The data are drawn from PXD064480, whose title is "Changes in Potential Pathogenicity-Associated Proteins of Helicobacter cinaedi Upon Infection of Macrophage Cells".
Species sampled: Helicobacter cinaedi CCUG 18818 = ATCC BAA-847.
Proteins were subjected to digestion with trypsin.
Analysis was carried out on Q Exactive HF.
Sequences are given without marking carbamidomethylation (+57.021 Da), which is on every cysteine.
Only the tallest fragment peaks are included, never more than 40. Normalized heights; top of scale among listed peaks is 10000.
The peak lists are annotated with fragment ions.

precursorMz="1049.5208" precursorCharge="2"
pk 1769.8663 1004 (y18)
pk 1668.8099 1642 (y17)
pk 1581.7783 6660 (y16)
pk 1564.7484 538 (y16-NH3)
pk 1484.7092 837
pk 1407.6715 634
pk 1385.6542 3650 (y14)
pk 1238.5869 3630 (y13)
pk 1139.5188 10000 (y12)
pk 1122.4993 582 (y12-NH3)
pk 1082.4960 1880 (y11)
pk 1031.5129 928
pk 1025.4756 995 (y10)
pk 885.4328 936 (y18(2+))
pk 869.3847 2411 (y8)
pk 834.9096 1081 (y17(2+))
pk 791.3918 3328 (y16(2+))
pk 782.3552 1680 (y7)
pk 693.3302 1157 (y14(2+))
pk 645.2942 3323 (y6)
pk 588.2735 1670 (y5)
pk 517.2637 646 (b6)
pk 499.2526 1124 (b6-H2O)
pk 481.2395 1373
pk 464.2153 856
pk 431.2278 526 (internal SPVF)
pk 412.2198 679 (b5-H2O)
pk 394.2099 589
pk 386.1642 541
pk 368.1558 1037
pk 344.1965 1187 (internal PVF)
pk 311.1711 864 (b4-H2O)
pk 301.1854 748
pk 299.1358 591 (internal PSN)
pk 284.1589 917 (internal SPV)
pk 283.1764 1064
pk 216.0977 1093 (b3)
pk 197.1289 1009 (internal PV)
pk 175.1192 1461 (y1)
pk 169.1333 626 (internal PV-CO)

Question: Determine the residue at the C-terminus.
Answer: Arginine, i.e. R.

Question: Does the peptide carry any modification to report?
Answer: No reportable modification.

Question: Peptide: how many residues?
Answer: It contains 22 residues.

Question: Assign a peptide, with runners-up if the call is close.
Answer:
1) AGSITSPVFVGGGVSHGPSNDR, probability 0.99

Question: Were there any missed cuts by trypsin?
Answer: Missed sites: 0.

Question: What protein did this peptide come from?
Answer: Large ribosomal subunit protein uL4 (rplD, A0AAI8MM50), residues 73 to 94.